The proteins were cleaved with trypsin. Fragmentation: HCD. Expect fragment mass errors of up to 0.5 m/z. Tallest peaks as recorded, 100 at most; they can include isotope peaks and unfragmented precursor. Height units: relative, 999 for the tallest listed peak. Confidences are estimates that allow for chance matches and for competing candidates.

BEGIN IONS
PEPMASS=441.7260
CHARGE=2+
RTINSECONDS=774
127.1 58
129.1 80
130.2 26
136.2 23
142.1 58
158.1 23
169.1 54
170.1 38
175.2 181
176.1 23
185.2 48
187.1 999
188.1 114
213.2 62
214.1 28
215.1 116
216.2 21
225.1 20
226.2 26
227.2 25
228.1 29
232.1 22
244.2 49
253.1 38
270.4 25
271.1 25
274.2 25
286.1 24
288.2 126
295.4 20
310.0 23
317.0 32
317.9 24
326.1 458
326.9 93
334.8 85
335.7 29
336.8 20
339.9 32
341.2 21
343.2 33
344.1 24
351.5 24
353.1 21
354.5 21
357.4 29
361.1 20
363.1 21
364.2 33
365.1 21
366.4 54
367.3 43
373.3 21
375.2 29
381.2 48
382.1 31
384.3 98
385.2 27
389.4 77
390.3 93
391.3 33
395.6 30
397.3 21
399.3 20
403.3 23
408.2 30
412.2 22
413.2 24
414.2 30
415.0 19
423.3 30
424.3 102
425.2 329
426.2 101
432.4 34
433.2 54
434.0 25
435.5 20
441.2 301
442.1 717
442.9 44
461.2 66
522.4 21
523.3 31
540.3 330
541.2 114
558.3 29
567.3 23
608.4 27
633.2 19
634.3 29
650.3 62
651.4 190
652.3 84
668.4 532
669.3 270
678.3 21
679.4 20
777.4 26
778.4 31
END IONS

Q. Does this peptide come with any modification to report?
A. No.

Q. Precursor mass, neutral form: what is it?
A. 881.437 Da, obtained as 2 × (m/z − 1.00728).

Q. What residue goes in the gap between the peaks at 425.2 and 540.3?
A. The difference is 115.1, which corresponds to aspartate (D), residue mass 115.0.

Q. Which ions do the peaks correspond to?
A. 175.2 y1; 288.2 y2; 425.2 y3; 540.3 y4; 668.4 y5; 334.8 y5++; 384.3 y6++; 215.1 b2; 343.2 b3; 158.1 y1-NH3; 408.2 y3-NH3; 650.3 y5-H2O; 651.4 y5-NH3; 326.1 b3-NH3; 187.1 a2; 426.2 y3 13C; 541.2 y4 13C; 652.3 y5-NH3 13C; 669.3 y5 13C

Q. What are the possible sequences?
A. DVQDHLR
Chance of being right: 0.99

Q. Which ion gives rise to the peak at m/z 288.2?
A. m/z 288.2 corresponds to y2, i.e. the last 2 residues (LR), charge 1+.

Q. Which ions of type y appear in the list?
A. y1, y2, y3, y4, y5 and y6.

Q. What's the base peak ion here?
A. m/z 187.1 represents a2, namely the first 2 residues (DV), charge 1+, minus CO.

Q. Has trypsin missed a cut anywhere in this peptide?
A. No, none.